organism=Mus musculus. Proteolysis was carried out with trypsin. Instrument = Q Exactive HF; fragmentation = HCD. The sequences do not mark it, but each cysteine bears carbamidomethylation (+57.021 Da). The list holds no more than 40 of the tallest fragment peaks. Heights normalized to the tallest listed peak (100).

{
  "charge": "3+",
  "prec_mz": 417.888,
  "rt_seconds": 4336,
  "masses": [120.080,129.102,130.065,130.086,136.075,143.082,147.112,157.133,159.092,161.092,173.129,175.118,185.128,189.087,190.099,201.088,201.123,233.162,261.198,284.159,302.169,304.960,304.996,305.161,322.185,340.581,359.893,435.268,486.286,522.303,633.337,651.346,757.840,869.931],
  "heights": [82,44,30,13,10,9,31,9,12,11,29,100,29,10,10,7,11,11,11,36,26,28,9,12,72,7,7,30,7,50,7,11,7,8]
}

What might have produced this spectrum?
TSLALDESLFR
Match probability: 99%

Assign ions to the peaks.
immonium F (120.08), internal LA-28 (157.13), a2 (161.09), internal SL-28 (173.13), y1 (175.12), internal LA (185.13), b2 (189.09), internal SL (201.12), b3-18 (284.16), b3 (302.17), y2-17 (305.16), y2 (322.19), y3 (435.27), b5 (486.29), y4 (522.30), y5-18 (633.34), y5 (651.35)

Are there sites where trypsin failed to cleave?
Zero.